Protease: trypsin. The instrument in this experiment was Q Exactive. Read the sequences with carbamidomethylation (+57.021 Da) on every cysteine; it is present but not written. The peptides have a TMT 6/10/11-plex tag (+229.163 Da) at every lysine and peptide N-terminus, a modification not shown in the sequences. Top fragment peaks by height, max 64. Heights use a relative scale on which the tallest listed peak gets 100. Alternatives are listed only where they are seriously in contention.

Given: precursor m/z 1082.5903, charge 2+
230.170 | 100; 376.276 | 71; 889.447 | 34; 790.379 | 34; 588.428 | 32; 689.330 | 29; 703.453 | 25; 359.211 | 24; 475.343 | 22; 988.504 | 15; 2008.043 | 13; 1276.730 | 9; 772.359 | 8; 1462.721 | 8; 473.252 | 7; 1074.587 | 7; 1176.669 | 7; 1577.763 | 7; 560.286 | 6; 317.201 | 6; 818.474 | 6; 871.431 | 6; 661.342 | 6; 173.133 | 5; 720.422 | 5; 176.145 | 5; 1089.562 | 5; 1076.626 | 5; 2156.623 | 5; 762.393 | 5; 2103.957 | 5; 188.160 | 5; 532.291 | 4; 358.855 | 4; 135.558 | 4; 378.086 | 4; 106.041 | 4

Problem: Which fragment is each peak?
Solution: y1+ +K 376.276, y2+ +V 475.343, y3+ +L 588.428, y4+ +D 703.453, y5+ +D 818.474, y9+ 1176.669, b1+ +E 359.211, b2+ +N 473.252, b3+ +S 560.286, b4+ +E 689.330, b5+ +T 790.379, b6+ +V 889.447, b7+ +V 988.504, b8+ +T 1089.562, b5-H2O+ 772.359, b6-H2O+ 871.431, a3+ 532.291, whole tag 230.170

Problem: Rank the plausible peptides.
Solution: ENSETVVTGSLDDLVK
Confidence in the match: almost certain
Next best: -